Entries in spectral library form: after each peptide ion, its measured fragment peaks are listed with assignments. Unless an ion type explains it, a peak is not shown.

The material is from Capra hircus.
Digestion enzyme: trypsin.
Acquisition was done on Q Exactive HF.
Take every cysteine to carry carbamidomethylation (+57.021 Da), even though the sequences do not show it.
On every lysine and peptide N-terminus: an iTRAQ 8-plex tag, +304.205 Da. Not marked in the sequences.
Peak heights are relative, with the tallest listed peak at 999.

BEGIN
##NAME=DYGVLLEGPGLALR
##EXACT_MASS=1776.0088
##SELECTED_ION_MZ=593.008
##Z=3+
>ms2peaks
(102.055 134) "immonium E"
(127.087 112) "int GP-CO"
(136.075 115) "immonium Y"
(155.082 127) "int GP"
(175.119 170) "y1"
(313.703 131) "y6++"
(359.241 136) "y3"
(420.236 446) "b1"
(529.351 164) "y5"
(555.302 86) "a2"
(583.297 120) "b2"
(626.400 246) "y6"
(640.321 999) "b3"
(683.421 543) "y7"
(711.394 326) "a4"
(739.387 738) "b4"
(812.463 384) "y8"
(852.475 250) "b5"
(925.543 142) "y9"
END
Confidence in the match: 0.99

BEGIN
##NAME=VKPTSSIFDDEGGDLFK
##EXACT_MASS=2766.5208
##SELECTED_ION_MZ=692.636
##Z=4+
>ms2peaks
(102.055 158) "immonium E"
(404.279 362) "b1"
(418.790 623) "b2++"
(451.315 999) "y1"
(552.350 78) "b5-H2O++"
(561.358 79) "b5++"
(595.868 349) "b6-H2O++"
(598.384 622) "y2"
(604.872 341) "b6++"
(652.412 135) "b7-H2O++"
(661.414 207) "b7++"
(711.461 97) "y3"
(792.466 137) "b9++"
(836.575 187) "b2"
(849.971 203) "b10++"
END
Confidence in the match: 0.99

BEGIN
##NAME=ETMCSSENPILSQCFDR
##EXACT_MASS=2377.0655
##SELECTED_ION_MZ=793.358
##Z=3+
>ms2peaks
(102.055 242) "immonium E"
(104.053 340) "immonium M"
(133.043 498) "immonium C(cam)"
(175.119 798) "y1"
(183.149 847) "int PI-CO"
(199.071 167) "int SE-H2O"
(211.144 290) "int PI"
(216.097 138) "int SQ"
(217.081 126) "int SE"
(434.251 854) "b1"
(437.213 138) "y3"
(517.288 280) "b2-H2O"
(535.299 661) "b2"
(597.244 225) "y4"
(638.348 120) "a3"
(648.330 120) "b3-H2O"
(666.338 649) "b3"
(725.296 160) "y5"
(798.378 165) "a4"
(812.336 913) "y6"
(826.369 329) "b4"
(895.394 175) "b5-H2O"
(913.399 212) "b5"
(925.420 999) "y7"
(982.423 219) "b6-H2O"
(1000.436 111) "b6"
(1038.505 194) "y8"
(1129.485 273) "b7"
(1135.553 474) "y9"
(1243.517 417) "b8"
END
Confidence in the match: 0.99

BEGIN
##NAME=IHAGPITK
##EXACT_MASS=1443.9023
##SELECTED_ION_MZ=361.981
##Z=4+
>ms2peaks
(110.071 847) "immonium H"
(155.082 65) "int GP"
(209.103 67) "int HA"
(266.123 45) "int HAG"
(276.683 38) "y2++"
(278.180 761) "b2++"
(305.210 129) "intact tag"
(313.698 310) "b3++"
(342.209 999) "b4++"
(390.298 96) "a1"
(390.736 113) "b5++"
(418.293 690) "b1"
(451.315 272) "y1"
(552.362 72) "y2"
(555.354 106) "b2"
(626.396 39) "b3"
(683.406 125) "b4"
END
Confidence in the match: 0.99

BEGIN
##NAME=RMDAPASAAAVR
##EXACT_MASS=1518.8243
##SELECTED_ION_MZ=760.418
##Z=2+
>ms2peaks
(175.119 774) "y1"
(257.162 134) "y2-NH3"
(461.309 156) "b1"
(469.243 89) "int PASAAA"
(473.755 263) "b6++"
(508.264 194) "b7-H2O++"
(517.272 474) "b7++"
(543.786 357) "b8-H2O++"
(552.791 573) "b8++"
(588.310 454) "b9++"
(623.827 176) "b10++"
(690.352 305) "b3-NH3"
(707.377 737) "b3"
(742.426 299) "y8"
(751.412 105) "precursor-H2O++"
(751.905 678) "precursor-NH3++"
(778.414 132) "b4"
(813.458 999) "y9"
(928.482 133) "y10"
(1059.518 303) "y11"
(1076.578 149) "a8"
(1104.573 102) "b8"
(1175.624 99) "b9"
(1218.651 184) "a10"
(1246.641 172) "b10"
(1317.717 264) "a11"
(1345.721 94) "b11"
END
Confidence in the match: 0.99

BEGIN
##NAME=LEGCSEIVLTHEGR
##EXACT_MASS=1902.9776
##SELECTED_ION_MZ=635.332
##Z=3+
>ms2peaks
(102.055 623) "immonium E"
(110.071 519) "immonium H"
(133.043 245) "immonium C(cam)"
(175.119 269) "y1"
(199.072 149) "int SE-H2O"
(217.082 208) "int SE"
(232.141 533) "y2"
(239.114 258) "int TH"
(249.625 209) "y4++"
(267.109 165) "int HE"
(300.149 194) "y5++"
(361.183 311) "y3"
(390.301 130) "a1"
(418.293 955) "b1"
(498.241 437) "y4"
(547.335 615) "b2"
(599.289 835) "y5"
(604.357 370) "b3"
(712.374 906) "y6"
(736.391 169) "a4"
(764.389 370) "b4"
(811.443 792) "y7"
(833.405 273) "b5-H2O"
(851.420 290) "b5"
(924.525 291) "y8"
(952.467 293) "a6"
(980.462 999) "b6"
(1093.550 258) "b7"
END
Confidence in the match: 0.99